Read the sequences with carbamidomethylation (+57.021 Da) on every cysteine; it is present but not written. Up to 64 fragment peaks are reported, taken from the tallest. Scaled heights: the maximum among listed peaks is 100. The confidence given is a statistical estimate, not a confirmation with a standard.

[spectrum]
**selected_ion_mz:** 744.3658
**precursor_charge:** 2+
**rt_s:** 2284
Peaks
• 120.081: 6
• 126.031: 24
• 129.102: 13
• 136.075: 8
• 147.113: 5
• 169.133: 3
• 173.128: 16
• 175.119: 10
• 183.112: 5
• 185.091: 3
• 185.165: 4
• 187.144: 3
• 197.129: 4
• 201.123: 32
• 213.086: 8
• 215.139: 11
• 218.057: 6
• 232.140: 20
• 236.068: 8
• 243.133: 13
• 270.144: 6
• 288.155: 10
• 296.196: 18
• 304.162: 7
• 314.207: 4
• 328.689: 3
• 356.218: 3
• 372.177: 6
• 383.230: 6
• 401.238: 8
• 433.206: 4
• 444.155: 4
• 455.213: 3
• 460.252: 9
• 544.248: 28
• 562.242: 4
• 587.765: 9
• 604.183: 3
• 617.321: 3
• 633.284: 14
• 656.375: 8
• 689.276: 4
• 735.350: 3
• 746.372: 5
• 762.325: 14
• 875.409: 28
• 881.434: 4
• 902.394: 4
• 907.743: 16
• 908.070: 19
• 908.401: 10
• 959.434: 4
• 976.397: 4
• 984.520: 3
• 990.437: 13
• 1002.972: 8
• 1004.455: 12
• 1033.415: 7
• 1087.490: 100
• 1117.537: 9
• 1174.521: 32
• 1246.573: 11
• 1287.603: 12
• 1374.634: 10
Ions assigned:
- 175.119: y1 +R
- 304.162: y2 +E
- 433.206: y3 +E
- 562.242: y4 +E
- 633.284: y5 +A
- 762.325: y6 +E
- 875.409: y7 +L
- 990.437: y8 +D
- 1087.490: y9 +P
- 544.248: y9^2
- 1174.521: y10 +S
- 587.765: y10^2
- 1287.603: y11 +L
- 1374.634: y12 +S
- 201.123: b2 +IS
- 314.207: b3 +L
- 401.238: b4 +S
- 183.112: b2-H2O
- 296.196: b3-H2O
- 383.230: b4-H2O
- 173.128: a2
- 185.091: internal-SP
- 213.086: internal-PD
- 215.139: internal-LE-CO
- 243.133: internal-LE
- 270.144: internal-SLS-H2O
- 288.155: internal-SLS
- 455.213: internal-PDLE
Proposed sequence: ISLSPDLEAEEER
How sure: firm, 99%
Elemental formula: C62H102N16O26
Calculated monoisotopic mass: 1486.7151 Da
Explained intensity: 62%
Measured neutral mass: 1486.717 Da
Cleavage: one end was not made by the enzyme

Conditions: Cleavage enzyme: trypsin. Precursors were fragmented using HCD.